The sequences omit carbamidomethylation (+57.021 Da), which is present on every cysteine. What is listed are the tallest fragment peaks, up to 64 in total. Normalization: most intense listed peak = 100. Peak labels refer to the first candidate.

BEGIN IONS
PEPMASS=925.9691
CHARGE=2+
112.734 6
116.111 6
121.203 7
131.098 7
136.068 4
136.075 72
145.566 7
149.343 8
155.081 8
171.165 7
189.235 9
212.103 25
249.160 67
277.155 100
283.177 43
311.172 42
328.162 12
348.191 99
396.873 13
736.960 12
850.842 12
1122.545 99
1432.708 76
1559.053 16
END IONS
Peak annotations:
1122.55	y10+
1432.71	y14+
277.16	b2+ +YL
348.19	b3+ +A
249.16	a2+
155.08	int(PG)
212.10	int(PGG)
311.17	int(PGGV)
136.08	imm. Y
Candidate peptides:
#1 YLAAPGGVPTQEAFSQSK 60%
#2 none of these 40%
Observed mass: 1849.924 Da

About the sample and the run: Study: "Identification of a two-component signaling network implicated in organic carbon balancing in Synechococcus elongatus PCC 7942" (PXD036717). Species sampled: Synechococcus elongatus PCC 7942 = FACHB-805. APEX2 proximity labeling with biotin phenol and H2O2, streptavidin enrichment, SDS-PAGE, in-gel trypsin digestion; nanoLC C18 with Easy-nLC 1000, Q Exactive, top-15 DDA with HCD. The sample: strain: PCC 7942; material: cells; genotype: sucrose export strain (CscB-SPS); extract: streptavidin-enriched biotinylated proteins; comparison: RpaA-APEX2 bait versus parent strain without fusion. enzyme=trypsin. Recorded on Q Exactive. Processing: isotope clusters collapsed and converted to charge 1; other peaks left as measured.